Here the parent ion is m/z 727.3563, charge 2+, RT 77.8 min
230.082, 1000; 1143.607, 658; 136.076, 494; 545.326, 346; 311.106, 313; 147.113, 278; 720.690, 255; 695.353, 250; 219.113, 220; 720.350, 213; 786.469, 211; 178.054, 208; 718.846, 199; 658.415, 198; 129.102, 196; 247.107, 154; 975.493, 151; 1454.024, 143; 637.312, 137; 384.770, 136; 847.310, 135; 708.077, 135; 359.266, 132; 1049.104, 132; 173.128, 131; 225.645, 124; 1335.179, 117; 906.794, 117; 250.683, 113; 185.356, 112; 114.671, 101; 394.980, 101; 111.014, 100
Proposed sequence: YM[Oxidation]NNEQIGELVK [0.99]
Modified residues: oxidation on M2; Formula: C62H100N16O22S; Calculated mass: 1452.6919 Da; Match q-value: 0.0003; Protein: Nonsense-mediated mRNA decay protein 5 (NMD5, P46970); Protein positions: 202-213; Residues the ladder does not order: Y1-M2, N3-E5, G8-E9, L10-V11
Fragment assignments:
230.082, 1000 <unknown>; 1143.607, 658 <y10>; 136.076, 494 <imm Y>; 545.326, 346 <y5>; 311.106, 313 <b2>; 147.113, 278 <y1>; 720.690, 255 <unknown>; 695.353, 250 <precursor-64^2>; 219.113, 220 <unknown>; 720.350, 213 <unknown>; 786.469, 211 <y7>; 178.054, 208 <unknown>; 718.846, 199 <precursor-17^2>; 658.415, 198 <y6>; 129.102, 196 <y1-18>; 247.107, 154 <b2-64>; 975.493, 151 <unknown>; 1454.024, 143 <unknown>; 637.312, 137 <y11-17^2>; 384.770, 136 <unknown>; 847.310, 135 <unknown>; 708.077, 135 <unknown>; 359.266, 132 <y3>; 1049.104, 132 <unknown>; 173.128, 131 <unknown>; 225.645, 124 <unknown>; 1335.179, 117 <unknown>; 906.794, 117 <unknown>; 250.683, 113 <unknown>; 185.356, 112 <unknown>; 114.671, 101 <unknown>; 394.980, 101 <unknown>; 111.014, 100 <unknown>

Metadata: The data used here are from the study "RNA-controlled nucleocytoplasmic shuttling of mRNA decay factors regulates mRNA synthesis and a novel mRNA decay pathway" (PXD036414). Taxon: Saccharomyces cerevisiae. Conditions of this sample: treatment: anti-FLAG pull-down (bait Xrn1-FLAG); extract: SDS-PAGE in-gel tryptic digest. The enzyme used for digestion was trypsin. The instrument in this experiment was Q Exactive; ions were fragmented by HCD.